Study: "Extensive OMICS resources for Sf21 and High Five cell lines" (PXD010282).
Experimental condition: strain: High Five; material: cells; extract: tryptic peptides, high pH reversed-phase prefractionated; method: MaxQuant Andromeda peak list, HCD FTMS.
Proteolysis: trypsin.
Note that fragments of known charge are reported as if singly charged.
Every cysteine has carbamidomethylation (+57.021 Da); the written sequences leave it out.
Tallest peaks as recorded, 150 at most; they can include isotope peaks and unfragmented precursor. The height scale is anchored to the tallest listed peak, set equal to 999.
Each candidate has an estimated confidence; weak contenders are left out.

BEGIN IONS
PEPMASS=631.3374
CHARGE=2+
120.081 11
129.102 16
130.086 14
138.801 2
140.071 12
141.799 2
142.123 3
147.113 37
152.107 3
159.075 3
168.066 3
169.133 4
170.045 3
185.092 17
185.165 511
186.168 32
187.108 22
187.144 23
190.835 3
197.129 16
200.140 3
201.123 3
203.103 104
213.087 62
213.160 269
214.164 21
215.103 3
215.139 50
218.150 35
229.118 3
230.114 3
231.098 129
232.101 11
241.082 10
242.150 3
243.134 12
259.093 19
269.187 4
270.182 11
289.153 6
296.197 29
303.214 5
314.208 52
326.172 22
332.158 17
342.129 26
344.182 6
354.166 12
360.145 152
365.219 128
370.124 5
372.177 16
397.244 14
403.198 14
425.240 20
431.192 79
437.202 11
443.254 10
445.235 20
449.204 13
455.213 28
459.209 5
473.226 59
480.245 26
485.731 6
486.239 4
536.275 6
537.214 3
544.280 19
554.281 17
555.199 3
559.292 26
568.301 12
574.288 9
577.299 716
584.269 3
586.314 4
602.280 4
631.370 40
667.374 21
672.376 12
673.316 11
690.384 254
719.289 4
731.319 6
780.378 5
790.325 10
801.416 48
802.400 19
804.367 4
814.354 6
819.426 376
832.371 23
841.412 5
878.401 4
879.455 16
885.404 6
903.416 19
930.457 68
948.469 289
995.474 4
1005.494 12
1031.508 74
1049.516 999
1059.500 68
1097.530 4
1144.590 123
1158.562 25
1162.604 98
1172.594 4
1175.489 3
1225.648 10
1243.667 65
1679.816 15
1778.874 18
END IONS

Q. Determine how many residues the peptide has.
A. It has 11 residues.

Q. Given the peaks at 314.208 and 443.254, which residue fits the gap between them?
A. The separation is 129.046, consistent with glutamate (E) at residue mass 129.043.

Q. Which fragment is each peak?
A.
immonium F: 120.081
y1-H2O: 129.102
y1-NH3: 130.086
y1: 147.113
int. PD-CO: 185.092
a2: 185.165
a2+i: 186.168
int. LT-CO: 187.144
int. LT-H2O: 197.129
y2-H2O: 200.140
y2-NH3: 201.123
int. TE-CO: 203.103
int. PD: 213.087
b2: 213.160
b2+i: 214.164
int. LT: 215.139
y2: 218.150
int. TE: 231.098
int. TE+i: 232.101
int. EE-H2O: 241.082
int. EL: 243.134
int. EE: 259.093
y5^2: 289.153
b3-H2O: 296.197
b3: 314.208
int. LPD: 326.172
int. LTE: 344.182
int. EEL-H2O: 354.166
y3: 365.219
int. EEL: 372.177
b4-H2O: 425.240
int. PDFA: 431.192
b4: 443.254
int. ELPD: 455.213
int. LTEE: 473.226
y4: 480.245
b5-H2O: 554.281
y5-H2O: 559.292
y5: 577.299
y6-H2O: 672.376
y6: 690.384
y7-H2O: 801.416
y7-NH3: 802.400
y7: 819.426
b8-H2O: 879.455
y8-H2O: 930.457
y8: 948.469
y9-H2O: 1031.508
y9: 1049.516
y10-H2O: 1144.590
y10: 1162.604

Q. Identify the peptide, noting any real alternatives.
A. VLTEELPDFAK
Assignment confidence: 99%
Other possibilities: -

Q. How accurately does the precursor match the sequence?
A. theoretical_mz=631.3374; error=+0.1 ppm.